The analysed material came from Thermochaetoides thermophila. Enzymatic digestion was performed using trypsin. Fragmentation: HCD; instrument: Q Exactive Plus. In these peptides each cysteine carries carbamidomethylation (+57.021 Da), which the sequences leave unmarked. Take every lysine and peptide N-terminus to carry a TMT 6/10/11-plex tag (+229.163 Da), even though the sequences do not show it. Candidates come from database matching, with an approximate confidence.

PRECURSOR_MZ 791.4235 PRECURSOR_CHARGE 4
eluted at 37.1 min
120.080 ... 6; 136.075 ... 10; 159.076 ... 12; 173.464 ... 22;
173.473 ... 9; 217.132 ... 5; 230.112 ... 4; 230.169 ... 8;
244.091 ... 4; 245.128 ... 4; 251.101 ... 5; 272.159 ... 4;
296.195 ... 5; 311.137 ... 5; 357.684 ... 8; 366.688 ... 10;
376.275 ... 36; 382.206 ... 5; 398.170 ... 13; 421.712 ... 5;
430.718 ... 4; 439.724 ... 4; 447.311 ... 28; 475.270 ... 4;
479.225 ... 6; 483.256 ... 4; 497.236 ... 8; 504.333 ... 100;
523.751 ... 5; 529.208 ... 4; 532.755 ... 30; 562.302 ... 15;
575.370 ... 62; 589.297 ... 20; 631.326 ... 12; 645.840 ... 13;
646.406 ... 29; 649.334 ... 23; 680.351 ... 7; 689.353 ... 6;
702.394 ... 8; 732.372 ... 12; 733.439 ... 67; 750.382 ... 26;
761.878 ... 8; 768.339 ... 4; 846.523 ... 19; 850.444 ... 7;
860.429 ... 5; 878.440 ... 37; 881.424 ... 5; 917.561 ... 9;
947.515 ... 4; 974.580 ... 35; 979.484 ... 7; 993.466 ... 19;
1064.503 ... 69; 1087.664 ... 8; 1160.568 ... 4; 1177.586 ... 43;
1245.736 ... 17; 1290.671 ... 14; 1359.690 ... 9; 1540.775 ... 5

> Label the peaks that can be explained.
y3 at 504.333, b9 at 1064.503, y6 at 733.439, y4 at 575.370, b10 at 1177.586, b7 at 878.440, y1 at 376.275, y9 at 974.580, y5 at 646.406, y2 at 447.311, b6 at 750.382, b5 at 649.334, y7 at 846.523, b8 at 993.466, y12 at 1245.736, b4 at 562.302, b11 at 1290.671, int(SYF) at 398.170, int(GT) at 159.076, b5-H2O at 631.326, b6-H2O at 732.372, imm Y at 136.075, y8 at 917.561, b12-H2O at 1359.690, tag ion at 230.169, y10 at 1087.664, a7 at 850.444, imm F at 120.080, b7-H2O at 860.429, int(SY) at 251.101, b13 at 1540.775, int(YF) at 311.137, int(QN[Deamidated]) at 244.091, int(SYFM) at 529.208, b3 at 475.270, b10-NH3 at 1160.568, int(GTL) at 272.159, int(TQ) at 230.112

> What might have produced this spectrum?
{"TSGSSTQN[Deamidated]ALISYFMVGTLGAISAAGAK": "secure"}